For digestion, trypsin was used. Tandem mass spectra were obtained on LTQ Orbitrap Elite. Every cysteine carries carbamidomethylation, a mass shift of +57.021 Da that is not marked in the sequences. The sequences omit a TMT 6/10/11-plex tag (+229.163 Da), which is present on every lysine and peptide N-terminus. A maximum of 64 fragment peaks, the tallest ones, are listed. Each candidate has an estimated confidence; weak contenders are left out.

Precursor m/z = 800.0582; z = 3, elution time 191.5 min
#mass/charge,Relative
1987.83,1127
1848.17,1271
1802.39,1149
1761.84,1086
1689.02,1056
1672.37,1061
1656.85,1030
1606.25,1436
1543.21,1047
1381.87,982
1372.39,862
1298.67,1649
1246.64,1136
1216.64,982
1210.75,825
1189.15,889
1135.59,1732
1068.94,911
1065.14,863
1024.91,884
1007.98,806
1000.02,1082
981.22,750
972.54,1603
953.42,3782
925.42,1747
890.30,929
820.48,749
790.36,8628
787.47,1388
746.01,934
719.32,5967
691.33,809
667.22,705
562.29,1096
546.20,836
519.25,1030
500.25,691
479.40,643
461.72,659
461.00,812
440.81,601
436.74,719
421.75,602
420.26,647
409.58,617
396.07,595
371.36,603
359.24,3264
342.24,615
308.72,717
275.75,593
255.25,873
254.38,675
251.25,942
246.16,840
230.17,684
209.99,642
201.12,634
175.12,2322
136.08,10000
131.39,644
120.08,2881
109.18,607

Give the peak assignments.
immonium F	120.08
immonium Y	136.08
y1+	175.12
internal SL	201.12
whole tag	230.17
y2+	246.16
y3+	359.24
b2+	519.25
a3+	562.29
a4+	691.33
b4+	719.32
y7+	787.47
b5+	790.36
a6+	925.42
b6+	953.42
y9+	972.54
y11+	1298.67

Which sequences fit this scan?
ECAEAYFYYGQSLLDLAR (99%)

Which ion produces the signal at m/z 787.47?
The ion observed at m/z 787.47 is y7+. It represents the last 7 residues (SLLDLAR), charge 1+.

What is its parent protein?
Nuclear autoantigenic sperm protein (MGAL_10B092150, A0A8B6DVF7), residues 64 to 81; the same sequence is also encoded elsewhere (other genes: 1).

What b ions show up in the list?
b2, b4, b5 and b6.

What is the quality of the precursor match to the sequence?
theoretical_mz=800.0577; error=+0.6 ppm.